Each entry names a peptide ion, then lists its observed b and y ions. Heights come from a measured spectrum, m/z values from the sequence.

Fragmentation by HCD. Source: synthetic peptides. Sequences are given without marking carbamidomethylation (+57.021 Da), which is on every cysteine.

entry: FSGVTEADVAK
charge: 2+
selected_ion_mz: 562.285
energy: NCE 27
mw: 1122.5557
peaks:
  - {mz: 147.11, intensity: 30, ion: "y1"}
  - {mz: 218.15, intensity: 40, ion: "y2"}
  - {mz: 235.11, intensity: 340, ion: "b2"}
  - {mz: 292.13, intensity: 170, ion: "b3"}
  - {mz: 317.22, intensity: 50, ion: "y3"}
  - {mz: 367.19, intensity: 40, ion: "y7++"}
  - {mz: 391.20, intensity: 110, ion: "b4"}
  - {mz: 432.25, intensity: 30, ion: "y4"}
  - {mz: 488.75, intensity: 30, ion: "y10++"}
  - {mz: 492.25, intensity: 20, ion: "b5"}
  - {mz: 503.28, intensity: 100, ion: "y5"}
  - {mz: 632.33, intensity: 160, ion: "y6"}
  - {mz: 733.37, intensity: 1000, ion: "y7"}
  - {mz: 832.44, intensity: 100, ion: "y8"}
  - {mz: 889.46, intensity: 760, ion: "y9"}
  - {mz: 976.49, intensity: 360, ion: "y10"}

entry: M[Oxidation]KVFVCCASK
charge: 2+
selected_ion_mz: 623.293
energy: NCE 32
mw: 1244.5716
peaks:
  - {mz: 147.11, intensity: 80, ion: "y1"}
  - {mz: 234.14, intensity: 120, ion: "y2"}
  - {mz: 276.14, intensity: 420, ion: "b2"}
  - {mz: 305.18, intensity: 70, ion: "y3"}
  - {mz: 311.18, intensity: 30, ion: "b5++"}
  - {mz: 375.21, intensity: 450, ion: "b3"}
  - {mz: 465.21, intensity: 140, ion: "y4"}
  - {mz: 471.21, intensity: 20, ion: "b7++"}
  - {mz: 522.27, intensity: 50, ion: "b4"}
  - {mz: 549.78, intensity: 50, ion: "y9++"}
  - {mz: 621.34, intensity: 40, ion: "b5"}
  - {mz: 625.24, intensity: 400, ion: "y5"}
  - {mz: 724.31, intensity: 310, ion: "y6"}
  - {mz: 781.37, intensity: 20, ion: "b6"}
  - {mz: 871.38, intensity: 1000, ion: "y7"}
  - {mz: 941.40, intensity: 10, ion: "b7"}
  - {mz: 970.45, intensity: 720, ion: "y8"}
  - {mz: 1012.44, intensity: 10, ion: "b8"}
  - {mz: 1098.54, intensity: 60, ion: "y9"}

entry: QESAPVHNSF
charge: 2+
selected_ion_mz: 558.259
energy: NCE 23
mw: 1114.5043
peaks:
  - {mz: 166.09, intensity: 80, ion: "y1"}
  - {mz: 253.12, intensity: 40, ion: "y2"}
  - {mz: 258.11, intensity: 200, ion: "b2"}
  - {mz: 345.14, intensity: 40, ion: "b3"}
  - {mz: 350.67, intensity: 200, ion: "y6++"}
  - {mz: 367.16, intensity: 40, ion: "y3"}
  - {mz: 386.19, intensity: 40, ion: "y7++"}
  - {mz: 416.18, intensity: 60, ion: "b4"}
  - {mz: 429.71, intensity: 60, ion: "y8++"}
  - {mz: 432.20, intensity: 20, ion: "b8++"}
  - {mz: 475.72, intensity: 100, ion: "b9++"}
  - {mz: 504.22, intensity: 140, ion: "y4"}
  - {mz: 603.29, intensity: 40, ion: "y5"}
  - {mz: 700.34, intensity: 1000, ion: "y6"}
  - {mz: 749.36, intensity: 20, ion: "b7"}
  - {mz: 771.38, intensity: 100, ion: "y7"}
  - {mz: 858.41, intensity: 340, ion: "y8"}
  - {mz: 987.45, intensity: 20, ion: "y9"}

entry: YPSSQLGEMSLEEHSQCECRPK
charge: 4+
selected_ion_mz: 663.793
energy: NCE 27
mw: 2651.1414
peaks:
  - {mz: 244.17, intensity: 30, ion: "y2"}
  - {mz: 261.12, intensity: 70, ion: "b2"}
  - {mz: 280.65, intensity: 20, ion: "y4++"}
  - {mz: 348.16, intensity: 20, ion: "b3"}
  - {mz: 400.27, intensity: 20, ion: "y3"}
  - {mz: 524.90, intensity: 70, ion: "y12+++"}
  - {mz: 532.73, intensity: 30, ion: "y8++"}
  - {mz: 553.91, intensity: 90, ion: "y13+++"}
  - {mz: 560.30, intensity: 50, ion: "y4"}
  - {mz: 563.25, intensity: 250, ion: "b5"}
  - {mz: 597.59, intensity: 120, ion: "y14+++"}
  - {mz: 601.26, intensity: 120, ion: "y9++"}
  - {mz: 665.78, intensity: 140, ion: "y10++"}
  - {mz: 676.33, intensity: 110, ion: "b6"}
  - {mz: 689.34, intensity: 40, ion: "y5"}
  - {mz: 697.31, intensity: 20, ion: "y17+++"}
  - {mz: 730.31, intensity: 430, ion: "y11++"}
  - {mz: 733.35, intensity: 110, ion: "b7"}
  - {mz: 786.85, intensity: 430, ion: "y12++"}
  - {mz: 798.02, intensity: 40, ion: "y20+++"}
  - {mz: 830.36, intensity: 1000, ion: "y13++"}
  - {mz: 849.37, intensity: 30, ion: "y6"}
  - {mz: 862.39, intensity: 400, ion: "b8"}
  - {mz: 895.88, intensity: 440, ion: "y14++"}
  - {mz: 960.41, intensity: 120, ion: "y15++"}
  - {mz: 977.43, intensity: 20, ion: "y7"}
  - {mz: 988.92, intensity: 270, ion: "y16++"}
  - {mz: 993.43, intensity: 50, ion: "b9"}
  - {mz: 1045.46, intensity: 70, ion: "y17++"}
  - {mz: 1064.46, intensity: 70, ion: "y8"}
  - {mz: 1080.47, intensity: 40, ion: "b10"}

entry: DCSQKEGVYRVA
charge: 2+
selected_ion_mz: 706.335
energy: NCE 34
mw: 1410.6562
peaks:
  - {mz: 189.12, intensity: 20, ion: "y2"}
  - {mz: 276.06, intensity: 520, ion: "b2"}
  - {mz: 345.22, intensity: 120, ion: "y3"}
  - {mz: 363.10, intensity: 130, ion: "b3"}
  - {mz: 461.26, intensity: 100, ion: "y8++"}
  - {mz: 491.16, intensity: 50, ion: "b4"}
  - {mz: 508.29, intensity: 280, ion: "y4"}
  - {mz: 525.29, intensity: 20, ion: "y9++"}
  - {mz: 568.81, intensity: 150, ion: "y10++"}
  - {mz: 607.36, intensity: 70, ion: "y5"}
  - {mz: 612.28, intensity: 160, ion: "b10++"}
  - {mz: 619.25, intensity: 10, ion: "b5"}
  - {mz: 648.82, intensity: 310, ion: "y11++"}
  - {mz: 661.81, intensity: 40, ion: "b11++"}
  - {mz: 664.38, intensity: 920, ion: "y6"}
  - {mz: 748.29, intensity: 100, ion: "b6"}
  - {mz: 793.42, intensity: 1000, ion: "y7"}
  - {mz: 805.31, intensity: 20, ion: "b7"}
  - {mz: 921.52, intensity: 630, ion: "y8"}
  - {mz: 1049.57, intensity: 160, ion: "y9"}
  - {mz: 1067.45, intensity: 10, ion: "b9"}
  - {mz: 1136.61, intensity: 250, ion: "y10"}

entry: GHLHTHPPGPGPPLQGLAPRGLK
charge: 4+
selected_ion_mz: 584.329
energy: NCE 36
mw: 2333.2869
peaks:
  - {mz: 147.11, intensity: 60, ion: "y1"}
  - {mz: 195.09, intensity: 210, ion: "b2"}
  - {mz: 285.69, intensity: 20, ion: "y5++"}
  - {mz: 308.17, intensity: 100, ion: "b3"}
  - {mz: 321.21, intensity: 30, ion: "y6++"}
  - {mz: 363.52, intensity: 40, ion: "b11+++"}
  - {mz: 377.75, intensity: 10, ion: "y7++"}
  - {mz: 406.26, intensity: 20, ion: "y8++"}
  - {mz: 428.22, intensity: 20, ion: "b13+++"}
  - {mz: 439.23, intensity: 10, ion: "b8++"}
  - {mz: 445.23, intensity: 30, ion: "b4"}
  - {mz: 467.74, intensity: 130, ion: "b9++"}
  - {mz: 516.26, intensity: 20, ion: "b10++"}
  - {mz: 544.77, intensity: 1000, ion: "b11++"}
  - {mz: 546.28, intensity: 60, ion: "b5"}
  - {mz: 551.33, intensity: 10, ion: "y17+++"}
  - {mz: 570.37, intensity: 190, ion: "y5"}
  - {mz: 593.30, intensity: 90, ion: "b12++"}
  - {mz: 623.89, intensity: 30, ion: "y12++"}
  - {mz: 641.41, intensity: 190, ion: "y6"}
  - {mz: 641.83, intensity: 20, ion: "b13++"}
  - {mz: 652.40, intensity: 10, ion: "y13++"}
  - {mz: 683.34, intensity: 80, ion: "b6"}
  - {mz: 698.37, intensity: 70, ion: "b14++"}
  - {mz: 754.49, intensity: 80, ion: "y7"}
  - {mz: 762.40, intensity: 20, ion: "b15++"}
  - {mz: 777.96, intensity: 30, ion: "y16++"}
  - {mz: 790.91, intensity: 40, ion: "b16++"}
  - {mz: 811.51, intensity: 410, ion: "y8"}
  - {mz: 826.49, intensity: 60, ion: "y17++"}
  - {mz: 934.46, intensity: 20, ion: "b9"}
  - {mz: 939.57, intensity: 200, ion: "y9"}
  - {mz: 1052.66, intensity: 30, ion: "y10"}
  - {mz: 1088.54, intensity: 40, ion: "b11"}
  - {mz: 1149.71, intensity: 40, ion: "y11"}

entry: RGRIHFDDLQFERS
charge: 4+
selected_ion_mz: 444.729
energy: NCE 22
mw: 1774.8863
peaks:
  - {mz: 131.58, intensity: 10, ion: "y2++"}
  - {mz: 214.13, intensity: 100, ion: "b2"}
  - {mz: 262.15, intensity: 160, ion: "y2"}
  - {mz: 269.63, intensity: 60, ion: "y4++"}
  - {mz: 294.83, intensity: 10, ion: "b7+++"}
  - {mz: 333.17, intensity: 190, ion: "b8+++"}
  - {mz: 333.66, intensity: 30, ion: "y5++"}
  - {mz: 370.86, intensity: 20, ion: "b9+++"}
  - {mz: 384.22, intensity: 20, ion: "b6++"}
  - {mz: 391.19, intensity: 120, ion: "y3"}
  - {mz: 413.55, intensity: 40, ion: "b10+++"}
  - {mz: 441.74, intensity: 140, ion: "b7++"}
  - {mz: 499.25, intensity: 1000, ion: "b8++"}
  - {mz: 538.26, intensity: 510, ion: "y4"}
  - {mz: 555.79, intensity: 540, ion: "b9++"}
  - {mz: 619.82, intensity: 140, ion: "b10++"}
  - {mz: 620.37, intensity: 170, ion: "b5"}
  - {mz: 666.32, intensity: 70, ion: "y5"}
  - {mz: 767.44, intensity: 30, ion: "b6"}
  - {mz: 882.47, intensity: 1000, ion: "b7"}
  - {mz: 997.50, intensity: 80, ion: "b8"}

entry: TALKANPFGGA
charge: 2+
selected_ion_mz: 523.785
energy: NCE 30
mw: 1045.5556
peaks:
  - {mz: 147.08, intensity: 470, ion: "y2"}
  - {mz: 173.09, intensity: 700, ion: "b2"}
  - {mz: 204.10, intensity: 440, ion: "y3"}
  - {mz: 286.18, intensity: 70, ion: "b3"}
  - {mz: 348.71, intensity: 480, ion: "b7++"}
  - {mz: 351.17, intensity: 80, ion: "y4"}
  - {mz: 422.24, intensity: 60, ion: "b8++"}
  - {mz: 448.22, intensity: 470, ion: "y5"}
  - {mz: 450.75, intensity: 110, ion: "b9++"}
  - {mz: 479.26, intensity: 50, ion: "b10++"}
  - {mz: 485.31, intensity: 90, ion: "b5"}
  - {mz: 562.26, intensity: 60, ion: "y6"}
  - {mz: 599.35, intensity: 1000, ion: "b6"}
  - {mz: 696.40, intensity: 100, ion: "b7"}
  - {mz: 761.39, intensity: 290, ion: "y8"}
  - {mz: 843.47, intensity: 340, ion: "b8"}
  - {mz: 874.48, intensity: 660, ion: "y9"}
  - {mz: 900.49, intensity: 240, ion: "b9"}
  - {mz: 945.52, intensity: 60, ion: "y10"}

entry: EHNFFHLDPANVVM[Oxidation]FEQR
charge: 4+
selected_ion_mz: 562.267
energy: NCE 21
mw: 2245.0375
peaks:
  - {mz: 175.12, intensity: 20, ion: "y1"}
  - {mz: 267.11, intensity: 20, ion: "b2"}
  - {mz: 290.15, intensity: 40, ion: "y4++"}
  - {mz: 303.18, intensity: 40, ion: "y2"}
  - {mz: 363.67, intensity: 130, ion: "y5++"}
  - {mz: 413.20, intensity: 120, ion: "y6++"}
  - {mz: 432.22, intensity: 70, ion: "y3"}
  - {mz: 441.54, intensity: 60, ion: "b11+++"}
  - {mz: 462.73, intensity: 20, ion: "y7++"}
  - {mz: 474.56, intensity: 80, ion: "b12+++"}
  - {mz: 507.58, intensity: 80, ion: "b13+++"}
  - {mz: 520.73, intensity: 30, ion: "b8++"}
  - {mz: 556.59, intensity: 90, ion: "b14+++"}
  - {mz: 569.26, intensity: 30, ion: "b9++"}
  - {mz: 579.29, intensity: 310, ion: "y4"}
  - {mz: 604.78, intensity: 80, ion: "b10++"}
  - {mz: 661.80, intensity: 1000, ion: "b11++"}
  - {mz: 711.33, intensity: 930, ion: "b12++"}
  - {mz: 726.32, intensity: 870, ion: "y5"}
  - {mz: 760.87, intensity: 110, ion: "b13++"}
  - {mz: 825.39, intensity: 110, ion: "y6"}
  - {mz: 834.39, intensity: 50, ion: "b14++"}
  - {mz: 1040.46, intensity: 30, ion: "b8"}